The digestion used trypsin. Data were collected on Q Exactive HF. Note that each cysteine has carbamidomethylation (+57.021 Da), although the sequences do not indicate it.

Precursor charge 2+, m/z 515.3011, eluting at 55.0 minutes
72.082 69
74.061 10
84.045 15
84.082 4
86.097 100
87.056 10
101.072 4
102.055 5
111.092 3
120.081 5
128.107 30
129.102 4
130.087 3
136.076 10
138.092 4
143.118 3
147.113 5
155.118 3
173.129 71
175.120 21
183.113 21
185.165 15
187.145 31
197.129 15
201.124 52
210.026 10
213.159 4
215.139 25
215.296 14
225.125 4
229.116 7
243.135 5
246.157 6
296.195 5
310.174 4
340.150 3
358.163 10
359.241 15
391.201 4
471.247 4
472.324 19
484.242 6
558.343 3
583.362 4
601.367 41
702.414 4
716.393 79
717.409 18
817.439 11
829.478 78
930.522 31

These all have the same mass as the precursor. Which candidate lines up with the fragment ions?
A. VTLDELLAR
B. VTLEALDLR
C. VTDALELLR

A = VTLDELLAR. Match counts for b and y ions: 9 for A, 5 for B and 4 for C.

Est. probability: 99%
Fragment ions: 175.120 is y1, 246.157 is y2, 359.241 is y3, 472.324 is y4, 601.367 is y5, 716.393 is y6, 829.478 is y7, 930.522 is y8, 201.124 is b2, 583.362 is y5-H2O, 183.113 is b2-H2O, 296.195 is b3-H2O, 173.129 is a2, 187.145 is internal TL-CO, 197.129 is internal TL-H2O, 215.139 is internal TL, 225.125 is internal EL-H2O, 229.116 is internal LD, 243.135 is internal EL, 340.150 is internal LDE-H2O, 358.163 is internal LDE, 471.247 is internal LDEL, 72.082 is immonium V, 74.061 is immonium T, 84.045 is immonium E-H2O, 86.097 is immonium L/I, 102.055 is immonium E